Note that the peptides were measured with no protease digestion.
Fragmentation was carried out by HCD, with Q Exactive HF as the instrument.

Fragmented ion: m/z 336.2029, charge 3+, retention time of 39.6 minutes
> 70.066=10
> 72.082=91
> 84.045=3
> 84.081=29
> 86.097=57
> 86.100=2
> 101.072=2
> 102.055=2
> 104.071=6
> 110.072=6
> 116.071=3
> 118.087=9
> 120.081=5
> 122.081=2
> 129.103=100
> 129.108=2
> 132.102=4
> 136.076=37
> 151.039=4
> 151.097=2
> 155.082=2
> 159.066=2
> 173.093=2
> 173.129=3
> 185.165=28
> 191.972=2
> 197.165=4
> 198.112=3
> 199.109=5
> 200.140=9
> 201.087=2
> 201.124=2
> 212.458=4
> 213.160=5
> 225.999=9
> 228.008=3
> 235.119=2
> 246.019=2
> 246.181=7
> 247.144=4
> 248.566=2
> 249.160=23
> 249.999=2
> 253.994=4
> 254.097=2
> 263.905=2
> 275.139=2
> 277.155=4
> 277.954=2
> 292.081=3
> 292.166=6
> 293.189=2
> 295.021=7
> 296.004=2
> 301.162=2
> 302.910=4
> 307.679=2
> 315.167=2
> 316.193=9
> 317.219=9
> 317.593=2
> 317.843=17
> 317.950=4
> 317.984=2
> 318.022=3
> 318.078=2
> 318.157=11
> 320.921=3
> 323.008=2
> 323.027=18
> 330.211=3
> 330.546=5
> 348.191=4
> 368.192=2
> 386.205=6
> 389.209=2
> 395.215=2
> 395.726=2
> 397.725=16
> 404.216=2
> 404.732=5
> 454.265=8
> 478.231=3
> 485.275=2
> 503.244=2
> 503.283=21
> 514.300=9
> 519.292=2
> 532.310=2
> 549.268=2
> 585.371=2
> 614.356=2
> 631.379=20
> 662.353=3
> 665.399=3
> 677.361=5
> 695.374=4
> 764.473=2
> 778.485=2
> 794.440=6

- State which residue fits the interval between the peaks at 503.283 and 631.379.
  The spacing of 128.096 matches lysine (K), whose residue mass is 128.095.

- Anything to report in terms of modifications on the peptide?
  The answer is no.

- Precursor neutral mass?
  1005.587 Da, found by subtracting 1.00728 from the m/z and multiplying the difference by 3.

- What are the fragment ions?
  118.09  y1
246.18  y2
317.22  y3
503.28  y5
631.38  y6
316.19  y6^2
794.44  y7
397.73  y7^2
454.27  y8^2
213.16  b2
485.28  y5-H2O
614.36  y6-NH3
307.68  y6-NH3^2
389.21  y7-NH3^2
185.17  a2
173.09  internal EA-CO
200.14  internal AK
201.09  internal EA
249.16  internal LY-CO
277.16  internal LY
292.17  internal YK
315.17  internal KGE
386.21  internal KGEA
478.23  internal YKGE
72.08  Imm-V
84.05  Imm-E-H2O
84.08  Imm-K-NH3
86.10  Imm-L/I
102.06  Imm-E
136.08  Imm-Y

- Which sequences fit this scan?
  VLYKGEAKV [99%]

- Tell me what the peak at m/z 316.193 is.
  What appears at m/z 316.193 is y6^2, namely the last 6 residues (KGEAKV), charge 2+.

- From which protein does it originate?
  Synaptobrevin homolog YKT6 (YKT6, O15498), residues 8 to 16.

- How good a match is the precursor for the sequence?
  Calculation gives m/z 336.2026, hence an error of +1.0 ppm.

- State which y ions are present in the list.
  y1, y2, y3, y5, y6, y7 and y8.